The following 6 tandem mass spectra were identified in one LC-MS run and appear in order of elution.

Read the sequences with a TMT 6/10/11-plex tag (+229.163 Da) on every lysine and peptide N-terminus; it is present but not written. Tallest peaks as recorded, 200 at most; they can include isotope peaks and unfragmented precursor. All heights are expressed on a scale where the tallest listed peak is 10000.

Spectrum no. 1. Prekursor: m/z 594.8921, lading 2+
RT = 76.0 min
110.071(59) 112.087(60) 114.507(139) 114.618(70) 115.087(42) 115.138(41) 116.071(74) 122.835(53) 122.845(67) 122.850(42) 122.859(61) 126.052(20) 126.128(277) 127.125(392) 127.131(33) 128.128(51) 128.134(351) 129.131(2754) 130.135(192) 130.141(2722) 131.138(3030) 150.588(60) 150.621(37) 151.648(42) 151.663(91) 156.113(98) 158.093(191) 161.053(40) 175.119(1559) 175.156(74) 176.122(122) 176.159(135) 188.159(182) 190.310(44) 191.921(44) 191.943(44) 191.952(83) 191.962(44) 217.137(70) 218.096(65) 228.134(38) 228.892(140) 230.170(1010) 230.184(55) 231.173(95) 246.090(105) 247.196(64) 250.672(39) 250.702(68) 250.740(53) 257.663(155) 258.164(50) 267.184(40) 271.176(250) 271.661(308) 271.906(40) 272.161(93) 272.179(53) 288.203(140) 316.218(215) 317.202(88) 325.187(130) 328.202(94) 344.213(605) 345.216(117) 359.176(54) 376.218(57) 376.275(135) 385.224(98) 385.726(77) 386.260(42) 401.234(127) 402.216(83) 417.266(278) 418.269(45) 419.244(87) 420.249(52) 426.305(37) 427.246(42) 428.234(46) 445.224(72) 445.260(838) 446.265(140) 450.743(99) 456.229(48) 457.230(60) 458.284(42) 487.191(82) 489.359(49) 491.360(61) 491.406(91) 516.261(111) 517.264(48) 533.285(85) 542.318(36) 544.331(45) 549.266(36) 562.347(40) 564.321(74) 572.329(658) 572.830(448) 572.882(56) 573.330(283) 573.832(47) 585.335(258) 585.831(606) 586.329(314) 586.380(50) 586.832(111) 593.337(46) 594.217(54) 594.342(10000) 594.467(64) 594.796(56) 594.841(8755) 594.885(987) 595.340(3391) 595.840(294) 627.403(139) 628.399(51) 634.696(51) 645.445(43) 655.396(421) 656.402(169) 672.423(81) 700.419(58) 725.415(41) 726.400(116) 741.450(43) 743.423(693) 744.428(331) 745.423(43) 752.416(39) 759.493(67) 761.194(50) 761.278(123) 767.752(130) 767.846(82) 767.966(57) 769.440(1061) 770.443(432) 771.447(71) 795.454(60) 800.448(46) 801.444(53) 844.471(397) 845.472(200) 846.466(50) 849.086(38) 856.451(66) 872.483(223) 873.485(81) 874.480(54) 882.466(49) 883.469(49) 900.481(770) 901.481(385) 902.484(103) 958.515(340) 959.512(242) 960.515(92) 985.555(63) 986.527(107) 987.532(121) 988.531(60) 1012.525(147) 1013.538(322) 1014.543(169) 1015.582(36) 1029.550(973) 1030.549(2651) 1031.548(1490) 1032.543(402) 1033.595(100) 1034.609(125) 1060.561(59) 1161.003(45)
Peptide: SINGVIK
Estimated confidence: good
Precursor mass error: +4.4 ppm
Share of listed intensity explained: 20%
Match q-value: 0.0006
Fragment matches: reporter ion = 131.138, reporter ion = 129.131, reporter ion = 130.141, intact tag = 230.170, parent++ = 594.885, reporter ion = 127.125, reporter ion = 128.134, reporter ion = 126.128, reporter ion = 130.135, y1 = 376.275, intact tag M+1 = 231.173, b1 = 317.202, a5 = 672.423, y5 = 759.493, b5 = 700.419, reporter ion = 128.128, parent-NH3++ = 586.380, y2 = 489.359, b3 = 544.331, y4 = 645.445, reporter ion = 127.131

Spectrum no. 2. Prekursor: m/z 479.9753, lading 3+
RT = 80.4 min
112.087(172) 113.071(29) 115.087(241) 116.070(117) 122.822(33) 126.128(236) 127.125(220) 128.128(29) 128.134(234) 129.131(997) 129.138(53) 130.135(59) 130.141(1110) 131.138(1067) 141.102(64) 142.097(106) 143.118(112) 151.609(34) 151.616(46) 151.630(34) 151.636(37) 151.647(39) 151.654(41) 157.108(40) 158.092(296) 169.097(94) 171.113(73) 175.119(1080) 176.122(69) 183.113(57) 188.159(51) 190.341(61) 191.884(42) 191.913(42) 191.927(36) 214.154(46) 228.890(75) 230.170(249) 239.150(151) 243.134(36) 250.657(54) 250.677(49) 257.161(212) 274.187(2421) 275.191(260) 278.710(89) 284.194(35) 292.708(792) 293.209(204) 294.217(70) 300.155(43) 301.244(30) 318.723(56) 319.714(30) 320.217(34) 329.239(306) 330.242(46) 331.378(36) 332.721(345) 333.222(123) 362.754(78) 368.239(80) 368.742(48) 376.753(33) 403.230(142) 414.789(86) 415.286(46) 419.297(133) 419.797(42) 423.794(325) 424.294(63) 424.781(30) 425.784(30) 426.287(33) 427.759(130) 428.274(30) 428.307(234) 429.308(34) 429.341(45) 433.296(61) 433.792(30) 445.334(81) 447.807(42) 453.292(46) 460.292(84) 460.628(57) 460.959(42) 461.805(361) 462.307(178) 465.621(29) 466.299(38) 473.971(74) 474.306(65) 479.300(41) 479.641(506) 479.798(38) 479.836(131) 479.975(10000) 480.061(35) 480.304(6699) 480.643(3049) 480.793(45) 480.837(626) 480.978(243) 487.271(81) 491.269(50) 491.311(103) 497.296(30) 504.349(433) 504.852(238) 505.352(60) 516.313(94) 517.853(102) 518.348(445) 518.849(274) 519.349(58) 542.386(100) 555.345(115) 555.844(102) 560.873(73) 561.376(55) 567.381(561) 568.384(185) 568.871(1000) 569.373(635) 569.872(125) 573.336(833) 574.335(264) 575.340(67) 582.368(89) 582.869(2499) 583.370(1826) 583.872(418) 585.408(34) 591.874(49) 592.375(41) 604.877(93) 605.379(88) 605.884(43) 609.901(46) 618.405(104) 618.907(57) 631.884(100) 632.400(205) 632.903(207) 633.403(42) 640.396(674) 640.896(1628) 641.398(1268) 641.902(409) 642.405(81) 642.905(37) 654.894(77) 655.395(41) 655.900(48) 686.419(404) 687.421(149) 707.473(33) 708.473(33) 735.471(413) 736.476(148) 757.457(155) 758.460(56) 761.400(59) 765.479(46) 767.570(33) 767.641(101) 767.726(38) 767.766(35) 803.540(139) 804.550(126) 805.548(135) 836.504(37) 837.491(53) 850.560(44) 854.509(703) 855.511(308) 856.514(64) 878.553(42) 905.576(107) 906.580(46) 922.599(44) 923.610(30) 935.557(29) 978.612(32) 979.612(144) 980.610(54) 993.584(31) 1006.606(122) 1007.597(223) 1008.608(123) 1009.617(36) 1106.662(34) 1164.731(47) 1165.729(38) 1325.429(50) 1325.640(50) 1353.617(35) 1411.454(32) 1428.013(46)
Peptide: VVRPALGIEVR
Estimated confidence: firm
Precursor mass error: +0.7 ppm
Share of listed intensity explained: 75%
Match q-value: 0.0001
Fragment matches: parent+++ = 479.975, parent+++ M+1 = 480.304, parent+++ M+2 = 480.643, b9++ = 582.869, y2 = 274.187, b9++ M+1 = 583.370, reporter ion = 130.141, y1 = 175.119, reporter ion = 131.138, reporter ion = 129.131, y5 = 573.336, b3++ = 292.708, y8 = 854.509, b3-NH3 = 567.381, b8++ = 518.348, b9++ M+2 = 583.872, b5-NH3 = 735.471, y6 = 686.419, b7++ = 461.805, b4-NH3++ = 332.721, y8 M+1 = 855.511, b1 = 329.239, y1-NH3 = 158.092, b8++ M+1 = 518.849, y5 M+1 = 574.335, y2 M+1 = 275.191, intact tag = 230.170, parent+++ M+3 = 480.978, reporter ion = 126.128, b2 = 428.307, reporter ion = 128.134, reporter ion = 127.125, y2-NH3 = 257.161, b10++ M+1 = 632.903, b10++ = 632.400, b3++ M+1 = 293.209, b3-NH3 M+1 = 568.384, b7++ M+1 = 462.307, Imm-R-NH3 = 112.087, y7 = 757.457, y6 M+1 = 687.421, b5-NH3 M+1 = 736.476, y3 = 403.230, y8++ = 427.759, b4-NH3++ M+1 = 333.222, y10++ = 555.345, internal LG-CO = 143.118, b7-NH3 = 905.576, y10++ M+1 = 555.844, internal PA = 169.097, y4 = 516.313, b5-NH3++ = 368.239, parent-H2O+++ = 473.971, internal LG = 171.113, y1 M+1 = 176.122, y5 M+2 = 575.340, parent-H2O+++ M+1 = 474.306, internal PA-CO = 141.102, y8 M+2 = 856.514, b6++ = 433.296, reporter ion = 130.135, b8++ M+2 = 519.349, y7 M+1 = 758.460, y8-NH3 = 837.491, reporter ion = 129.138, b5-NH3++ M+1 = 368.742, b9 = 1164.731, b7-NH3 M+1 = 906.580, b7-NH3++ = 453.292, b1 M+1 = 330.242, b7 = 922.599, internal GIE = 300.155, b10++ M+2 = 633.403, y1-H2O = 157.108, b9 M+1 = 1165.729, y8-H2O = 836.504, internal IE = 243.134, b3-NH3++ = 284.194, b2 M+1 = 429.308, b5++ = 376.753, y9-NH3 = 993.584, a1 = 301.244, b6-NH3++ = 424.781, y9-NH3++ = 497.296, b7 M+1 = 923.610, reporter ion = 128.128

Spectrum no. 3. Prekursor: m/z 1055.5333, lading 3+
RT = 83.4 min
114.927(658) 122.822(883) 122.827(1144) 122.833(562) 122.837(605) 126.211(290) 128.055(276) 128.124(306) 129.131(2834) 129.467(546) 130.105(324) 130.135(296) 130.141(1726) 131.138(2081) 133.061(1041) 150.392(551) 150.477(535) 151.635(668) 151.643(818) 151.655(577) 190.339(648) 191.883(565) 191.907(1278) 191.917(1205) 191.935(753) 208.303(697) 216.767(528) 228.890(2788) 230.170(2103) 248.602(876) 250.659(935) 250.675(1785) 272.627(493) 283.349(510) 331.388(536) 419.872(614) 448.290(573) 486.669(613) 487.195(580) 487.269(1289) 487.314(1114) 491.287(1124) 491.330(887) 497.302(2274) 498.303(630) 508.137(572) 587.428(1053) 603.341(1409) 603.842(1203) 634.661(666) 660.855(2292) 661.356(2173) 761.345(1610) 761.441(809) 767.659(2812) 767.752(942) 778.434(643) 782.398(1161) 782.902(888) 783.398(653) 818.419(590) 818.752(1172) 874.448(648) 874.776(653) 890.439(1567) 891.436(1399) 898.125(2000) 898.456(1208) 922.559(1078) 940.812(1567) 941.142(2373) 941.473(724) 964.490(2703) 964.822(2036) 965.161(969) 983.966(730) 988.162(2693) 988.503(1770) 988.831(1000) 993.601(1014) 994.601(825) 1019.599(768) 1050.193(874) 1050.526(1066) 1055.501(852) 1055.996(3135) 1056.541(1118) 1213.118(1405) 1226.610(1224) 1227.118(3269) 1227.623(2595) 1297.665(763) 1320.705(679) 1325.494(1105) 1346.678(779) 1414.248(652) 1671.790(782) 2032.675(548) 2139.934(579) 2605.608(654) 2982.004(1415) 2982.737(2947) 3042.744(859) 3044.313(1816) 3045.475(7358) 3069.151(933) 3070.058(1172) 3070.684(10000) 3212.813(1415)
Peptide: KMGFAPDDQDTDADEKPAAQAAAN
Estimated confidence: good
Precursor mass error: +2.5 ppm
Share of listed intensity explained: 26%
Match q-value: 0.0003
Source protein: ATP synthase subunit beta (atpD, A0A171J9P8)
Organism: Lacticaseibacillus rhamnosus
Fragment matches: b16++ M+1 = 1227.118, reporter ion = 129.131, b16++ M+2 = 1227.623, b8++ = 660.855, b5++ = 497.302, b8++ M+1 = 661.356, intact tag = 230.170, reporter ion = 131.138, reporter ion = 130.141, b12++ = 890.439, b7++ = 603.341, b16++ = 1226.610, b7++ M+1 = 603.842, b10++ = 782.398, b4 = 922.559, b1 = 587.428, y1 = 133.061, b5 = 993.601, b10++ M+1 = 782.902, b5 M+1 = 994.601, y11-NH3 = 1297.665, b8 = 1320.705, b10++ M+2 = 783.398, reporter ion = 128.124, reporter ion = 130.135

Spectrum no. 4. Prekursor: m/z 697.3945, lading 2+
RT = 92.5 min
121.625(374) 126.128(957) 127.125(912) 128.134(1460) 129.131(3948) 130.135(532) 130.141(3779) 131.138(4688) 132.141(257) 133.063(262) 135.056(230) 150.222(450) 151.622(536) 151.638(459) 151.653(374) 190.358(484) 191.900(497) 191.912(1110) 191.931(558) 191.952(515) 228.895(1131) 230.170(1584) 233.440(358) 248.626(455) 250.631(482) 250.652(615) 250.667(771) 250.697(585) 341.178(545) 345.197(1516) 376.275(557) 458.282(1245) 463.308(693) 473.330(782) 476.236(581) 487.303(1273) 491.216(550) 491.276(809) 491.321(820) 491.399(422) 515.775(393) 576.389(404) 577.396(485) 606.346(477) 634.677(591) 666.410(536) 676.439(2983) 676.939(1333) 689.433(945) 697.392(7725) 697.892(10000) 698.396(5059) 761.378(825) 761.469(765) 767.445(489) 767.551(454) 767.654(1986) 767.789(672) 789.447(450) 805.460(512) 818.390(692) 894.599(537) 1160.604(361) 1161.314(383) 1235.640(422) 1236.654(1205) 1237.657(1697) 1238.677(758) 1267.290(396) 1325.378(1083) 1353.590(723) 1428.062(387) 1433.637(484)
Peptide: DMINDLSK
Estimated confidence: good
Precursor mass error: +4.0 ppm
Share of listed intensity explained: 54%
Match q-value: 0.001
Fragment matches: parent++ M+1 = 697.892, parent++ = 697.392, parent++ M+2 = 698.396, reporter ion = 131.138, reporter ion = 129.131, reporter ion = 130.141, intact tag = 230.170, b1 = 345.197, reporter ion = 128.134, reporter ion = 126.128, reporter ion = 127.125, y2 = 463.308, b5 = 818.390, b2 = 476.236, y1 = 376.275, reporter ion = 130.135, y5 = 805.460, y3 = 576.389, reporter ion M+1 = 132.141

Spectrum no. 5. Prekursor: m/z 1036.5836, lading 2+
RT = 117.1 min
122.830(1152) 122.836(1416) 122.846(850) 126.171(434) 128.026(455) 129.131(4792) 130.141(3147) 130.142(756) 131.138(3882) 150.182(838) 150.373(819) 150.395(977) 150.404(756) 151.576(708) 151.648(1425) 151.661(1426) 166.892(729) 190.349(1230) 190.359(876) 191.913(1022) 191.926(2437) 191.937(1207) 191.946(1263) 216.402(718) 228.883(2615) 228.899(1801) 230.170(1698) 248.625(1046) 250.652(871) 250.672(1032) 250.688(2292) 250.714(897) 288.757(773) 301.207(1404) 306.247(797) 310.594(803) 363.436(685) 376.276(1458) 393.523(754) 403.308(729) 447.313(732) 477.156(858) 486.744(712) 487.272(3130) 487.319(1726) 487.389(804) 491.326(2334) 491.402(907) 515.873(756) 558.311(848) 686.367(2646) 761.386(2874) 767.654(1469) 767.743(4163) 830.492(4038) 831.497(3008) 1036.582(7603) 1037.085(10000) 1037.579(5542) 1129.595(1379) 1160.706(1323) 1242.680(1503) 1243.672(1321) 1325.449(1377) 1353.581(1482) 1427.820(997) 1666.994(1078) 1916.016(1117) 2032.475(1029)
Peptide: AADAQVSAWLPNTAAK
Estimated confidence: firm
Precursor mass error: +2.8 ppm
Share of listed intensity explained: 48%
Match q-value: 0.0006
Fragment matches: parent++ M+1 = 1037.085, parent++ = 1036.582, parent++ M+2 = 1037.579, reporter ion = 129.131, y6 = 830.492, reporter ion = 131.138, reporter ion = 130.141, b3 = 487.272, y6 M+1 = 831.497, b5 = 686.367, intact tag = 230.170, b10 = 1242.680, y1 = 376.276, b1 = 301.207, b9 = 1129.595, b4 = 558.311, reporter ion = 130.142, y2 = 447.313

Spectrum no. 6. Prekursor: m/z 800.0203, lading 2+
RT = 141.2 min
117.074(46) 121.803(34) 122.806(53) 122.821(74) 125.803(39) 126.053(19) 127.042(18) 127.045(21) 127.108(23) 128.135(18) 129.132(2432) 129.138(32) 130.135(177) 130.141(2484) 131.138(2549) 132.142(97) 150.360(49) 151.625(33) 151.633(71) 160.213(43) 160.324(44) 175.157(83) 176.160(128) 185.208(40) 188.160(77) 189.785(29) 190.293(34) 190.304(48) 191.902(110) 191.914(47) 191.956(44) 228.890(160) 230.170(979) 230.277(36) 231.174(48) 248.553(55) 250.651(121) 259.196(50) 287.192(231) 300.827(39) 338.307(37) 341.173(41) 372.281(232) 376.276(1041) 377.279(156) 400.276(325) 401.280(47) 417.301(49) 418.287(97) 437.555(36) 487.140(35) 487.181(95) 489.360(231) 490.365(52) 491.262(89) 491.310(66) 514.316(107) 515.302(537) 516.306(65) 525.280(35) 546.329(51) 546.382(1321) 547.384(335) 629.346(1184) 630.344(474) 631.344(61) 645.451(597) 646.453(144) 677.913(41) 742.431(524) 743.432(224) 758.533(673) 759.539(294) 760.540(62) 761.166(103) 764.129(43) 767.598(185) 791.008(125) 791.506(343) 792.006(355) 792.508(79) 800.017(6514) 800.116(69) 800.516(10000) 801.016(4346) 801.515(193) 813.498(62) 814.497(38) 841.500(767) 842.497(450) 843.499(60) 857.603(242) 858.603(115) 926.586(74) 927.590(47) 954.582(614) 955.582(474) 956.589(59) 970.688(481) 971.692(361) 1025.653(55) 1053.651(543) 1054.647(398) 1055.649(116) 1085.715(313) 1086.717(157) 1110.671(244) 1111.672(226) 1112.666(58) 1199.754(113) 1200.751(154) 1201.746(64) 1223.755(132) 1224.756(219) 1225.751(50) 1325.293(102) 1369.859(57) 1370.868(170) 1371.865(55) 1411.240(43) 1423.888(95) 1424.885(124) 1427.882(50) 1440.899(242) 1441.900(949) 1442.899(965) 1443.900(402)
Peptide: GLNDLVLVGIK
Estimated confidence: firm
Precursor mass error: +5.5 ppm
Share of listed intensity explained: 87%
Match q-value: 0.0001
Source protein: Bifunctional protein PyrR (pyrR, A0A0D6UDR4)
Organism: Lacticaseibacillus rhamnosus
Fragment matches: parent++ M+1 = 800.516, parent++ = 800.017, parent++ M+2 = 801.016, reporter ion = 131.138, reporter ion = 130.141, reporter ion = 129.132, y3 = 546.382, b4 = 629.346, y1 = 376.276, intact tag = 230.170, b6 = 841.500, y5 = 758.533, b7 = 954.582, y4 = 645.451, b8 = 1053.651, b5 = 742.431, y7 = 970.688, b4 M+1 = 630.344, b7 M+1 = 955.582, b6 M+1 = 842.497, b8 M+1 = 1054.647, y7 M+1 = 971.692, parent-NH3++ M+1 = 792.006, parent-NH3++ = 791.506, y3 M+1 = 547.384, b2 = 400.276, y8 = 1085.715, y5 M+1 = 759.539, b9 = 1110.671, y6 = 857.603, a2 = 372.281, b1 = 287.192, y2 = 489.360, b9 M+1 = 1111.672, b5 M+1 = 743.432, parent++ M+3 = 801.515, reporter ion = 130.135, y8 M+1 = 1086.717, y1 M+1 = 377.279, y9 M+1 = 1200.751, y4 M+1 = 646.453, b10 = 1223.755, parent-H2O++ = 791.008, b8 M+2 = 1055.649, y6 M+1 = 858.603, y9 = 1199.754, b3 = 514.316, reporter ion M+1 = 132.142, parent-NH3++ M+2 = 792.508, a7 = 926.586, y9 M+2 = 1201.746, y5 M+2 = 760.540, b4 M+2 = 631.344, b6 M+2 = 843.499, b7 M+2 = 956.589, b9 M+2 = 1112.666, a8 = 1025.653, y2 M+1 = 490.365, a1 = 259.196, intact tag M+1 = 231.174, b2 M+1 = 401.280, a7 M+1 = 927.590, reporter ion = 129.138, reporter ion = 128.135

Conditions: The sample analysed here came from Lacticaseibacillus rhamnosus. The sample: strain: BS-Pro-8 (KCTC 15876BP); material: bacterial vesicles (extracellular vesicles and cell-derived vesicles, pooled); method: TMT 6-plex, nano-LC C18, Orbitrap Exploris 480; tmt channels: extracellular vesicles and cell-derived vesicles. Protein cleavage by trypsin. Frag. method: HCD.